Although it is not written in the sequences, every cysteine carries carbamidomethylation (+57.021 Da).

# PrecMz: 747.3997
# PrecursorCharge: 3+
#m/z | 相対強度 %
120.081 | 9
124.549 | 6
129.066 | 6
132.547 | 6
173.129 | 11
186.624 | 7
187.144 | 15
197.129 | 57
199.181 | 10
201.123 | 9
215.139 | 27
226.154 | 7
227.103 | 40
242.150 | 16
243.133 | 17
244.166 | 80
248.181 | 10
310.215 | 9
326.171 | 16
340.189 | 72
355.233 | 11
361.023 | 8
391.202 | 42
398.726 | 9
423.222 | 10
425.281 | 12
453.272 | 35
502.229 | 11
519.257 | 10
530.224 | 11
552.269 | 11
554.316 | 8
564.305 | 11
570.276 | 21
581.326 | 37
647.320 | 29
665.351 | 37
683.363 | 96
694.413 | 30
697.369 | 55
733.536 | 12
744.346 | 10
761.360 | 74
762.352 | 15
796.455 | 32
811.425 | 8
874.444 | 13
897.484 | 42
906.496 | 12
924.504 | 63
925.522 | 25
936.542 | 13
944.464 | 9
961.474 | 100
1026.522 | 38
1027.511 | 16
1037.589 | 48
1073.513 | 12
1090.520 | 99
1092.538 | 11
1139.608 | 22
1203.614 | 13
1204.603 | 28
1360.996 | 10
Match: ITEPELIQLLESLNQQM(ox)PK
Estimated confidence: secure
Modified residues: oxidation on M17; Elemental formula: C98H166N24O33S; Cleavages seen: 14 of 18; Observed mass: 2239.177 Da; Residues the ladder does not order: I1-T2, E3-E5, P18-K19
Marked peaks: 173.129 (int SL-CO); 187.144 (a2); 197.129 (b2-H2O); 201.123 (int SL); 215.139 (b2); 226.154 (y2-H2O); 227.103 (int EP); 242.150 (int IQ); 243.133 (int EL); 244.166 (y2); 326.171 (b3-H2O); 340.189 (int PEL); 355.233 (int LIQ); 391.202 (y3); 423.222 (b4-H2O); 453.272 (int PELI); 502.229 (y4-NH3); 519.257 (y4); 552.269 (b5-H2O); 570.276 (b5); 581.326 (int PELIQ); 647.320 (y5); 665.351 (b6-H2O); 683.363 (b6); 694.413 (int PELIQL); 761.360 (y6); 796.455 (b7); 874.444 (y7); 897.484 (y8-CH4SO); 906.496 (b8-H2O); 924.504 (b8); 961.474 (y8); 1026.522 (y9-CH4SO); 1037.589 (b9); 1090.520 (y9); 1139.608 (y10-CH4SO); 1203.614 (y10)

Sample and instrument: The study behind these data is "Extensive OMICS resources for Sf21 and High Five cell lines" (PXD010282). Species listed for the study: Spodoptera frugiperda and Trichoplusia ni. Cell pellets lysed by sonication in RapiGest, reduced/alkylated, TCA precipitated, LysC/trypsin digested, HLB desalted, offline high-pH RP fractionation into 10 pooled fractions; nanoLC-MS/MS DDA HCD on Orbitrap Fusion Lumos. The sample: strain: High Five; material: cells; extract: tryptic peptides, high pH reversed-phase prefractionated; method: MaxQuant Andromeda peak list, HCD FTMS. Proteolysis: trypsin. Multiply charged fragments may be listed at their singly charged m/z, since the data were charge-deconvoluted.